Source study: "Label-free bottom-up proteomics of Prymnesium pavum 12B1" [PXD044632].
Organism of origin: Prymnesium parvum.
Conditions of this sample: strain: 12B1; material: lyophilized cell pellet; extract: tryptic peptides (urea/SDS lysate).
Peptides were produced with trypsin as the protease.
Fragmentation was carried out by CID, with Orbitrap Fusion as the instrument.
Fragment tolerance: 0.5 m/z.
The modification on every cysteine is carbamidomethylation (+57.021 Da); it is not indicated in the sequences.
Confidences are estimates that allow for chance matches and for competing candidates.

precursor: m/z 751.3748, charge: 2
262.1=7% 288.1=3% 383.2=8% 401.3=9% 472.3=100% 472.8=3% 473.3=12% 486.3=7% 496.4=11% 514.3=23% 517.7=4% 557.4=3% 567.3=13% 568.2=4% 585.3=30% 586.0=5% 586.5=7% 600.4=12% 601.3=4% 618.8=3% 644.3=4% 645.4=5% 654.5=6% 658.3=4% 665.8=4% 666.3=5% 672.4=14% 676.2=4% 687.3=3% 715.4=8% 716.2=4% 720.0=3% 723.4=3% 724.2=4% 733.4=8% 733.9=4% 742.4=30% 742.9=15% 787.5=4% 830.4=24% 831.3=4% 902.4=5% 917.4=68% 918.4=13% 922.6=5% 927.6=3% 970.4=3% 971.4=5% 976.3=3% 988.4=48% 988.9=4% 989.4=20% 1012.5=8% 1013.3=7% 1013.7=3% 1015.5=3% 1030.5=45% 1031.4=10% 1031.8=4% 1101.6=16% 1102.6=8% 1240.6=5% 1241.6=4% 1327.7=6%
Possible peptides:
  GETLLASDDQPLSR (prob. 0.99)
Mods: none
Formula: C62H104N18O25
Calculated monoisotopic mass: 1500.7420 Da
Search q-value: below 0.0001
Protein: Uncharacterized protein (AB1Y20_015346, A0AB34JZV4)
Taxon: Prymnesium parvum
Precursor neutral mass: 1500.735 Da
Stretches of unproven order: G1-T3, P11-L12
Peak annotations:
- 262.1: y2
- 472.3: y4
- 600.4: y5
- 715.4: y6
- 830.4: y7
- 917.4: y8
- 988.4: y9
- 1101.6: y10
- 288.1: b3
- 401.3: b4
- 514.3: b5
- 585.3: b6
- 672.4: b7
- 787.5: b8
- 902.4: b9
- 1030.5: b10
- 1240.6: b12
- 1327.7: b13
- 970.4: y9-H2O
- 971.4: y9-NH3
- 383.2: b4-H2O
- 496.4: b5-H2O
- 567.3: b6-H2O
- 654.5: b7-H2O
- 1012.5: b10-H2O
- 486.3: a5
- 557.4: a6
- 742.4: precursor-H2O^2
- 568.2: b6-H2O iso1
- 601.3: y5 iso1
- 831.3: y7 iso1
- 918.4: y8 iso1
- 1031.4: b10 iso1
- 1102.6: y10 iso1
- 1241.6: b12 iso1